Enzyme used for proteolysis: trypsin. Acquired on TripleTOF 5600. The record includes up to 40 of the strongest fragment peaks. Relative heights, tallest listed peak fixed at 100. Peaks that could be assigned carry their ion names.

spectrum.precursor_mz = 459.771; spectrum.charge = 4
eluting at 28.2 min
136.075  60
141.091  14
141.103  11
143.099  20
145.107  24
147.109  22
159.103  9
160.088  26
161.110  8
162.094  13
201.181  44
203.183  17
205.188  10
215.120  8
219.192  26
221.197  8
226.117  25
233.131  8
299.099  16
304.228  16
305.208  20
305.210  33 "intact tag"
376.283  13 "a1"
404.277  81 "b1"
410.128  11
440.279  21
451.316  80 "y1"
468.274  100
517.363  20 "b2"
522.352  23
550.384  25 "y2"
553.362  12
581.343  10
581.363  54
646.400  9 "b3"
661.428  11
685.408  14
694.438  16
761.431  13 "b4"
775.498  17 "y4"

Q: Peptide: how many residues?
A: The peptide has 11 residues.

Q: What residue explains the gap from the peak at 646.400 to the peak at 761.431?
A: With a residue mass of 115.027, aspartate (D) matches the gap of 115.031.

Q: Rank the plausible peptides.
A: [+304.2054]-VLEDNSVPQVK[+304.2054], confident, 99%

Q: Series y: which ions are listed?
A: y1, y2 and y4.

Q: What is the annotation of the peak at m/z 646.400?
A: Peak m/z 646.400 -> b3: the first 3 residues (VLE), charge 1+.

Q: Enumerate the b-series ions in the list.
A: b1, b2, b3 and b4.